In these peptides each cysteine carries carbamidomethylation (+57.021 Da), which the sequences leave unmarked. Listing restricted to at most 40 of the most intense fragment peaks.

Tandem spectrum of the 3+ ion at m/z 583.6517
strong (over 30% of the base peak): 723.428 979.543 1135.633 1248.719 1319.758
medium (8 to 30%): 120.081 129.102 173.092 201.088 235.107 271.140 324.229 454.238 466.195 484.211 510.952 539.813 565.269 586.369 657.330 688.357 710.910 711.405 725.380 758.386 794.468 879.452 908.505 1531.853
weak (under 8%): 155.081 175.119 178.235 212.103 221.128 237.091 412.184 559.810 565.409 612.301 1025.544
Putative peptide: AEQTALGVANAHGVAALR, probability 99%
Mass error: +0.2 ppm; Intensity explained: 67%; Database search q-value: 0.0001; Protein match: Trithorax group protein osa (LOC113499557, A0A7E5W5B5); Organism: Trichoplusia ni; Measured neutral mass: 1747.933 Da
Assigned peaks: [(173.092, "a2"), (175.119, "y1"), (201.088, "b2"), (412.184, "b4-H2O"), (484.211, "b5-NH3"), (539.813, "y11++"), (559.810, "y12-NH3++"), (586.369, "y6"), (710.910, "y15++"), (723.428, "y7"), (794.468, "y8"), (908.505, "y9"), (979.543, "y10"), (1135.633, "y12"), (1248.719, "y13"), (1319.758, "y14"), (1531.853, "y16-NH3")]

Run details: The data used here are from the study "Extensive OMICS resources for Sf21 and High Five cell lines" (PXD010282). Organisms in this study: Spodoptera frugiperda and Trichoplusia ni. Experimental condition: strain: High Five; material: cells; extract: tryptic peptides, high pH reversed-phase prefractionated; method: MaxQuant Andromeda peak list, HCD FTMS. The protein sample was treated with trypsin for digestion. Peaks come from MaxQuant's processed lists, in which most multiply charged fragments are given as 1+.